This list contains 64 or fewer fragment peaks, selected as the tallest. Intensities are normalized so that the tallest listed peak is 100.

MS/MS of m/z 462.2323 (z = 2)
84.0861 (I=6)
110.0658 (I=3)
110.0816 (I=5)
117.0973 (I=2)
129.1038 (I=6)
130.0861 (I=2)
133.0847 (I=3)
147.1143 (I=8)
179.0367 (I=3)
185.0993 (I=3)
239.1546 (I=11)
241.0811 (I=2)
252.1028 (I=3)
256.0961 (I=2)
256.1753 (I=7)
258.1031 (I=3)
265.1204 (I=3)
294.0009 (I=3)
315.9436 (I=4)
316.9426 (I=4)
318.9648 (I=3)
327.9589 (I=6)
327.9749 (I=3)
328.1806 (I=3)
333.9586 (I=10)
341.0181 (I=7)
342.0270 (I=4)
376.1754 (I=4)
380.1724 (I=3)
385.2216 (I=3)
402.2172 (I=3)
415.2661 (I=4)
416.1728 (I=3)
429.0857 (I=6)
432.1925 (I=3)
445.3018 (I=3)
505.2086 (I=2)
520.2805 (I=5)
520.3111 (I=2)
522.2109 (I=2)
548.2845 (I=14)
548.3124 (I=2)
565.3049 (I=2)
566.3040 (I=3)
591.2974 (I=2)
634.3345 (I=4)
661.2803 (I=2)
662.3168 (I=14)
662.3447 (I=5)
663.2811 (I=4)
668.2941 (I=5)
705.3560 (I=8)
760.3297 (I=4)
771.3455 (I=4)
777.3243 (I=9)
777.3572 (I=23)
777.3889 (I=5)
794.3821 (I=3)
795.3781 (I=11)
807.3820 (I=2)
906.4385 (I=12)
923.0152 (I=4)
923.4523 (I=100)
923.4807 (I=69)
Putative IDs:
1. VRYENDK (moderate, 65%)
Peak annotations: y1-H2O+ (129.10) | y1-NH3+ (130.09) | y1+ (147.11) | b2-NH3+ (239.15) | b2+ (256.18) | y3+ (376.18) | b6-H2O++ (380.17) | b3-NH3+ (402.22) | b4+ (548.28) | a5+ (634.33) | b5+ (662.32) | y5+ (668.29) | b6-NH3+ (760.33) | b6+ (777.36)

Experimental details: Sample conditions: organism: Helicobacter pylori. Proteins were digested with trypsin.